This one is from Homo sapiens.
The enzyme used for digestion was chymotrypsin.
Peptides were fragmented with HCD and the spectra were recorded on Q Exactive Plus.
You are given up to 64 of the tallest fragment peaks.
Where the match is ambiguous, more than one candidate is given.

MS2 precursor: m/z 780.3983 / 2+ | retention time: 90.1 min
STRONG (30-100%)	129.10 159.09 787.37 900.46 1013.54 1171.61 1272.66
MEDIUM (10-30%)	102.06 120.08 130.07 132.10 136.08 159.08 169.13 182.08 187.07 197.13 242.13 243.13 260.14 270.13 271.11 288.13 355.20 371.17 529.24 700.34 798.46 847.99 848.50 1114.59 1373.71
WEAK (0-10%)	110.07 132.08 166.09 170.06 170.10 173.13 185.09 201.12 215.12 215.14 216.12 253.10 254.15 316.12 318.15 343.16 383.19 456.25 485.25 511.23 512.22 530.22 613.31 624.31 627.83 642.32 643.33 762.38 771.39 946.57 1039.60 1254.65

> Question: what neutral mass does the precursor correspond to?
Take the m/z, subtract 1.00728, multiply what remains by 2, and you get 1558.782 Da.

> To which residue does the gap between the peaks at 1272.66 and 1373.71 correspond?
The spacing of 101.05 matches threonine (T), whose residue mass is 101.05.

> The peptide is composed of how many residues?
13 residues.

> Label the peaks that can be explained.
y1+ +Y: 182.08
y3+ +RF: 485.25
y4+ +Q: 613.31
y5+ +S: 700.34
y6+ +S: 787.37
y7+ +I: 900.46
y8+ +I: 1013.54
y9+ +T: 1114.59
y10+ +G: 1171.61
y11+ +T: 1272.66
y12+ +T: 1373.71
b2+ +WT: 288.13
y11-H2O+: 1254.65
y11-H2O++: 627.83
b2-H2O+: 270.13
b3-H2O+: 371.17
b5-H2O+: 529.24
b6-H2O+: 642.32
precursor-H2O++: 771.39
int. TG: 159.08
int. IS-CO: 173.13
int. TI-H2O: 197.13
int. IS: 201.12
int. TI: 215.14
imm F: 120.08
imm Y: 136.08
imm W: 159.09

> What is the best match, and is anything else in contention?
- WTTGTIISSQRFY (99%)

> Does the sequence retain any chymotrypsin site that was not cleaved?
2, C-terminal to W1 and F12.